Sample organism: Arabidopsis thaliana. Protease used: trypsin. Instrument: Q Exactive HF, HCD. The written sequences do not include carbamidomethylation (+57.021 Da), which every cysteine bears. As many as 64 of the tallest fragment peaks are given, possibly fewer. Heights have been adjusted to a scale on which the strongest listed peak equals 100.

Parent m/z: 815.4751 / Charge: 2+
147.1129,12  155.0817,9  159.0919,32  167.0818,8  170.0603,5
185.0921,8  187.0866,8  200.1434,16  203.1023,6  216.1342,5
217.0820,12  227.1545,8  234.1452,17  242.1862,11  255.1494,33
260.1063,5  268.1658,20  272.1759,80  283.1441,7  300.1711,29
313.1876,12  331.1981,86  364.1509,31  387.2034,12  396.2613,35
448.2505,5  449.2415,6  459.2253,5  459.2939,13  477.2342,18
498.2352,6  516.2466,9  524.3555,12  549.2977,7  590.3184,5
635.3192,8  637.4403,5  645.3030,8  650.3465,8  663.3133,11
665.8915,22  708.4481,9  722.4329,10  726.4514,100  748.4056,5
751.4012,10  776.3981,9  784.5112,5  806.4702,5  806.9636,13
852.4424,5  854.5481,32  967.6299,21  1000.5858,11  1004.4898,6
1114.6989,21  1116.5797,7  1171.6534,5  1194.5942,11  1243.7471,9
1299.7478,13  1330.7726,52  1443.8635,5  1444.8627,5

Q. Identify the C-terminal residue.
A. Residue: lysine (K).

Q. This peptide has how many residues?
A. Residues: 14.

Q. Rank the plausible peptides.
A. WLSEFLKPGLKPSK (99%)

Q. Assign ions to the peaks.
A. y1+ = 147.1129, PG internal = 155.0817, W immonium = 159.0919, PS-H2O internal = 167.0818, PS internal = 185.0921, y2-H2O+ = 216.1342, SE internal = 217.0820, y2+ = 234.1452, LK internal = 242.1862, PGL internal = 268.1658, a2+ = 272.1759, b2+ = 300.1711, y3-H2O+ = 313.1876, y3+ = 331.1981, SEF internal = 364.1509, b3+ = 387.2034, LKPG internal = 396.2613, y4+ = 459.2939, LSEF internal = 477.2342, b4-H2O+ = 498.2352, b4+ = 516.2466, a5+ = 635.3192, b5-H2O+ = 645.3030, b5+ = 663.3133, y12++ = 665.8915, y7-H2O+ = 708.4481, y13++ = 722.4329, y7+ = 726.4514, a6+ = 748.4056, b6+ = 776.3981, parent-H2O++ = 806.4702, parent-NH3++ = 806.9636, y8+ = 854.5481, y9+ = 967.6299, y10+ = 1114.6989, b10+ = 1171.6534, y11+ = 1243.7471, b11+ = 1299.7478, y12+ = 1330.7726, y13+ = 1443.8635, y13+ 13C = 1444.8627

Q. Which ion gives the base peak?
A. That's y7+ at m/z 726.4514, in other words the last 7 residues (PGLKPSK), charge 1+.